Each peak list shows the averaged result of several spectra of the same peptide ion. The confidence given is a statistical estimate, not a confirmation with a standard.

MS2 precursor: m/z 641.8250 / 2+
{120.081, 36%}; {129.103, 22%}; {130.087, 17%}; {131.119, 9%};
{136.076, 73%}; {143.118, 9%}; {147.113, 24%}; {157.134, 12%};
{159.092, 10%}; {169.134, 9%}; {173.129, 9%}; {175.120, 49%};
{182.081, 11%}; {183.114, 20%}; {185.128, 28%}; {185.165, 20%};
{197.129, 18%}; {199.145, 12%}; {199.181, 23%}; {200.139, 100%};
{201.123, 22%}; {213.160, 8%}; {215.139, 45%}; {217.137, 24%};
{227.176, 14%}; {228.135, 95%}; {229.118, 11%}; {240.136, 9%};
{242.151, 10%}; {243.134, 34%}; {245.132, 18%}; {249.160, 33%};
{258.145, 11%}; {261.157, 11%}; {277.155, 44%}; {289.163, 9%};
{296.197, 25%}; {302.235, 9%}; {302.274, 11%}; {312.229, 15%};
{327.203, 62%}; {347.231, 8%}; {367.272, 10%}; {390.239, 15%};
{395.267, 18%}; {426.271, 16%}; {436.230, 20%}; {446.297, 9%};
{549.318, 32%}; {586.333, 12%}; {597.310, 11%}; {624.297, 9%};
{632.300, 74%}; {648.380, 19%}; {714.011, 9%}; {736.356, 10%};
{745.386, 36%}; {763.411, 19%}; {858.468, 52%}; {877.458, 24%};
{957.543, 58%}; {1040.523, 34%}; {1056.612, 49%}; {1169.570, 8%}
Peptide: LEYNDVLFNR (high)
Elemental formula: C58H87N15O18
Calculated mass: 1281.6354 Da
Bond coverage: 9 of 9
Order not shown by the fragments: none
Annotated peaks:
m/z 120.081: immonium F
m/z 136.076: immonium Y
m/z 175.120: y1
m/z 215.139: a2
m/z 243.134: b2
m/z 289.163: y2
m/z 436.230: y3
m/z 549.318: y4
m/z 648.380: y5
m/z 763.411: y6
m/z 877.458: y7
m/z 1040.523: y8
m/z 1169.570: y9

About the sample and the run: organism=Escherichia coli. Precursor fragmentation: HCD.